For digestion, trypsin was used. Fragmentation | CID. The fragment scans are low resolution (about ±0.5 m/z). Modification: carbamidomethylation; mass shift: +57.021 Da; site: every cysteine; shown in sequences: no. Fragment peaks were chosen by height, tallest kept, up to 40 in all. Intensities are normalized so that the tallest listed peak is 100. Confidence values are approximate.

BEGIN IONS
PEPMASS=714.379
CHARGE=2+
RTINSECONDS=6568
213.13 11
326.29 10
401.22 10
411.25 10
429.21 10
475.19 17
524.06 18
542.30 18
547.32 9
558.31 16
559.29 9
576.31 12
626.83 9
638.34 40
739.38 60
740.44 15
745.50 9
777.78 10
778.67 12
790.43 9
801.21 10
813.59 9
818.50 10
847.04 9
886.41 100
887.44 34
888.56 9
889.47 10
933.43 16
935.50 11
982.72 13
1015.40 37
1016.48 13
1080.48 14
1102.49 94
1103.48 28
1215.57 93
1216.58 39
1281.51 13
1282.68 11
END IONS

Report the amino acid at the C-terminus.
Lysine (K)

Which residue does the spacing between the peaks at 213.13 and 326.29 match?
The peaks are 113.16 apart, matching leucine or isoleucine (L/I) with residue mass 113.08.

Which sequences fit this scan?
1) IVISEFTYNDVK	almost certain, 99%

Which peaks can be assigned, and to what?
886.41 y7 | 1102.49 y9 | 1215.57 y10 | 739.38 y6 | 638.34 y5 | 1216.58 y10 13C | 1015.40 y8 | 887.44 y7 13C | 1103.48 y9 13C | 542.30 b5 | 475.19 y4 | 740.44 y6 13C | 1281.51 b11 | 1016.48 y8 13C | 213.13 b2 | 1282.68 b11 13C | 935.50 b8-H2O | 326.29 b3 | 790.43 b7